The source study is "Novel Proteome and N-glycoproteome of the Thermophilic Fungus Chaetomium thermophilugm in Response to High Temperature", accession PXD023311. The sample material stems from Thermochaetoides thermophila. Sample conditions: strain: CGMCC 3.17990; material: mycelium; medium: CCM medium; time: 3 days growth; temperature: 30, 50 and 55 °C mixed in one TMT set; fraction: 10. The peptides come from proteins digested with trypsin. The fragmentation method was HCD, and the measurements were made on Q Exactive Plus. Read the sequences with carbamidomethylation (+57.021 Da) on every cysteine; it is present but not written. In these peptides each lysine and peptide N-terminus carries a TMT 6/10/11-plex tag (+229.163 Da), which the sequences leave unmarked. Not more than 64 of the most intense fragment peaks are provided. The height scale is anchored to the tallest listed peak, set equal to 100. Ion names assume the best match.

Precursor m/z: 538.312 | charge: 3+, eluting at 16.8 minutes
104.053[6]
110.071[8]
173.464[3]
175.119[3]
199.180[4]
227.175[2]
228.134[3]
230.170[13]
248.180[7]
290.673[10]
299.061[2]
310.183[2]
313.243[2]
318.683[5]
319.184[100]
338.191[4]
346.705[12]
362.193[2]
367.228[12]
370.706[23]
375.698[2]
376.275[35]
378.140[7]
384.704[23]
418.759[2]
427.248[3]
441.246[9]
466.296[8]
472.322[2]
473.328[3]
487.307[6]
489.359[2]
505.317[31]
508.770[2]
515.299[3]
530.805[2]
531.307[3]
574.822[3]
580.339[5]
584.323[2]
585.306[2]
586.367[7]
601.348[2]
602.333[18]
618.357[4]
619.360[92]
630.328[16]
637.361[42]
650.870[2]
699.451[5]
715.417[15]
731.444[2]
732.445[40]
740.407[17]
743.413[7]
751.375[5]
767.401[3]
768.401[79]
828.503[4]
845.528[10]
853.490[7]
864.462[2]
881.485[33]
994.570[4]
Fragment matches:
ion	m/z
y1	376.28
y2	505.32
y3	619.36
y3(2+)	310.18
y4	732.45
y5	845.53
b1	367.23
b2	466.30
b3	580.34
b3(2+)	290.67
b4	637.36
b4(2+)	319.18
b5	768.40
b5(2+)	384.70
b6	881.49
b6(2+)	441.25
b7	994.57
y2-H2O	487.31
y3-H2O	601.35
y3-NH3	602.33
y4-NH3	715.42
y5-NH3	828.50
b5-NH3	751.38
b5-H2O(2+)	375.70
b6-NH3	864.46
a5	740.41
a6	853.49
int. LL-CO	199.18
int. LL	227.18
int. LN	228.13
immonium M	104.05
immonium H	110.07
intact tag	230.17
Proposed peptide: HVNGMLLNEK
Match probability: 99%
Mods: only the fixed ones
Calculated monoisotopic mass: 1611.9172 Da
Intensity explained: 82%
Source protein: Polyadenylate-binding protein (CTHT_0042990, G0SAP2)
Position in protein: 215-224
Organism: Chaetomium thermophilum
Observed mass: 1611.914 Da
Order taken from the database: none